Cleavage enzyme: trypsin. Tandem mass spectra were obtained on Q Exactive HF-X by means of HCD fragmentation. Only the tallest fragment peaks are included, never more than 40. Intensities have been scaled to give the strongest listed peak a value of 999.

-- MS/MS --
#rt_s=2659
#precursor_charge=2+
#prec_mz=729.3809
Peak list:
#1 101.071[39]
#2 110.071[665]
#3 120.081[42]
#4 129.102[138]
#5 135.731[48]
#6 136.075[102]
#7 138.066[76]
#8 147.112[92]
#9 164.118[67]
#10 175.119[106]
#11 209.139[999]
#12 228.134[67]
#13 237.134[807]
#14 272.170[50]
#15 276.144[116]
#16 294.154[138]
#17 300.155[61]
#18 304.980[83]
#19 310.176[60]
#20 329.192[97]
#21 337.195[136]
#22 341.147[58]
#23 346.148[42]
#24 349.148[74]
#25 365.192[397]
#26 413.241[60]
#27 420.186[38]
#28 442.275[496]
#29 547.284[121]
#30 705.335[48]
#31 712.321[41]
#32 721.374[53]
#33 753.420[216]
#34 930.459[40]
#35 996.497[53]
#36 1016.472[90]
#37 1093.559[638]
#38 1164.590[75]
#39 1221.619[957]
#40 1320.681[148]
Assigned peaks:
175.119,y1
272.170,y2
329.192,y3
442.275,y4
753.420,y7
1320.681,y13
705.335,b7
1016.472,b10
110.071,imm(H)
Candidates:
* HIGAPNDPVDIGPR	high, 90%
Molecular formula: C63H100N20O20
Share of listed intensity explained: 25%
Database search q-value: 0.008
Neutral mass: 1456.747 Da
Residues whose order the peaks leave open: I2-D7, P8-D10